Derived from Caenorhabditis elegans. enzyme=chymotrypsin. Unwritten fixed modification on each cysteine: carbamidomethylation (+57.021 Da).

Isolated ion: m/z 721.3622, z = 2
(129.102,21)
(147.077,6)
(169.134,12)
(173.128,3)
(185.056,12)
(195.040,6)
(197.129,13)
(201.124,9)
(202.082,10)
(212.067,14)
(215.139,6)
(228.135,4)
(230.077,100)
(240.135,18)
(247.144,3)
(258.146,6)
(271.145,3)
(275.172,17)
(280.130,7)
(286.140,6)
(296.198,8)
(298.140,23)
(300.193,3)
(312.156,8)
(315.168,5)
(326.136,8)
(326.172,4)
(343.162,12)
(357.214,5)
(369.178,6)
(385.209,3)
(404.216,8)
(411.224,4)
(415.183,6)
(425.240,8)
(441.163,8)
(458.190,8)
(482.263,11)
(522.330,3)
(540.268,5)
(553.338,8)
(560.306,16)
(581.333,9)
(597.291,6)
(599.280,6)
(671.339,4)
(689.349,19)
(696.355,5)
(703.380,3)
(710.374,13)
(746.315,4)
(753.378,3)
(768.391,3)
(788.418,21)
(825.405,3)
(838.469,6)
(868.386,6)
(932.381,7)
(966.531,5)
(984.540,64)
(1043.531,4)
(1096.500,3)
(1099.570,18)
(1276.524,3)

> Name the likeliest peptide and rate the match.
DNIDPVVEGVEKQ (99%)

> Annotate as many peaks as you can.
147.077  y1
169.134  int. PV-CO
197.129  int. PV
202.082  a2
212.067  b2-H2O
228.135  int. NI
230.077  b2
258.146  y2-NH3
275.172  y2
286.140  int. VEG
296.198  int. PVV
312.156  int. DPV
315.168  a3
326.136  b3-NH3
326.172  int. IDP
343.162  b3
357.214  int. VEK
385.209  int. VVEG
404.216  y3
411.224  int. DPVV
415.183  int. EGVE
425.240  int. IDPV
441.163  b4-NH3
458.190  b4
482.263  int. PVVEG
560.306  y5
581.333  int. PVVEGV
671.339  y6-H2O
689.349  y6
753.378  b7
788.418  y7
966.531  y9-H2O
984.540  y9
1099.570  y10

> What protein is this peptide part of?
F-ATPase gamma subunit (CELE_Y69A2AR.18, Q95XJ0), residues 78 to 90.

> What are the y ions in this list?
y1, y2, y3, y5, y6, y7, y9 and y10.

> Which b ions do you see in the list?
b2, b3, b4 and b7.